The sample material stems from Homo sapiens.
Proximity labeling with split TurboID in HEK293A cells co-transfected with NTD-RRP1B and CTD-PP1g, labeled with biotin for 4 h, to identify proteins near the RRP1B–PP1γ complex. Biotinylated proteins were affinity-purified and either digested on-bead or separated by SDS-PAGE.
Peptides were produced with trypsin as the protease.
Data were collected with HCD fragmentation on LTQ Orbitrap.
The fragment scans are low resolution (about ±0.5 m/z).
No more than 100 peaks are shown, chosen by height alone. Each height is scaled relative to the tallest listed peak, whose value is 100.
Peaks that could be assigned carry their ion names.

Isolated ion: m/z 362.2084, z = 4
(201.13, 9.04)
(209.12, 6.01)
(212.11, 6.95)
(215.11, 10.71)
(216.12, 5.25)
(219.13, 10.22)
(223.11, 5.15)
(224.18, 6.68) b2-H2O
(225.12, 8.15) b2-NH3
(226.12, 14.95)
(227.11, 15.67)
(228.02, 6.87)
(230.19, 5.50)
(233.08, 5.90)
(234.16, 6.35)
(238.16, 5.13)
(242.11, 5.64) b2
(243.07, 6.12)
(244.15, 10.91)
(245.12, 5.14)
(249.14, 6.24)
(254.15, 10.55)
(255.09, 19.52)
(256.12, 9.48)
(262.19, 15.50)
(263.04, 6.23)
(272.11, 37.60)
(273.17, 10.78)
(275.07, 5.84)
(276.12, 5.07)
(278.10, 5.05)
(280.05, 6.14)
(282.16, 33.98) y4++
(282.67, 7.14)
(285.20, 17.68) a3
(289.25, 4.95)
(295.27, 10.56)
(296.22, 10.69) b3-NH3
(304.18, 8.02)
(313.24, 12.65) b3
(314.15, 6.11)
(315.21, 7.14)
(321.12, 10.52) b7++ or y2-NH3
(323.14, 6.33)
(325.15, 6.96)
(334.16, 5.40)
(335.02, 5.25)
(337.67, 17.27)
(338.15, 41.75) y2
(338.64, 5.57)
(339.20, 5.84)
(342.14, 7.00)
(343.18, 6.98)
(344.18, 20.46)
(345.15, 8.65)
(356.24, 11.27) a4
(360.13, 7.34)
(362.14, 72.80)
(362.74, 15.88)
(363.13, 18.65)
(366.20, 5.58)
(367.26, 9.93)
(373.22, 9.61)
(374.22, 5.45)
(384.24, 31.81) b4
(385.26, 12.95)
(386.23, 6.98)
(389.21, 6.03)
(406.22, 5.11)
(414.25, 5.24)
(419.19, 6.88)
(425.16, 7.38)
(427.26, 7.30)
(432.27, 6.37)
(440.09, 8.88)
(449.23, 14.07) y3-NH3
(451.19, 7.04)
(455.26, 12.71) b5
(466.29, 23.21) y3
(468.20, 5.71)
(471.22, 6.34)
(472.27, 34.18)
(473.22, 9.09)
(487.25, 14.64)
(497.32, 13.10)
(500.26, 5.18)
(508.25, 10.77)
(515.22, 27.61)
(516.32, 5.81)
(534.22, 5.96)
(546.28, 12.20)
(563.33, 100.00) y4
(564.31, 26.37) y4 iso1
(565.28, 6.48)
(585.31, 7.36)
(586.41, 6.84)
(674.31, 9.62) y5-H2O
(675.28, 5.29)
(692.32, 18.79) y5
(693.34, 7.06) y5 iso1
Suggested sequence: KLAAAEGLEPKYR
Assignment confidence: very high, 99%
Calculated mass: 1444.8038 Da; Mass error: +0.5 ppm; Matched intensity: 33%; Cleavages seen: 8 of 12; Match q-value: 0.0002; Order not shown by the fragments: K1-L2, E6-L8, Y12-R13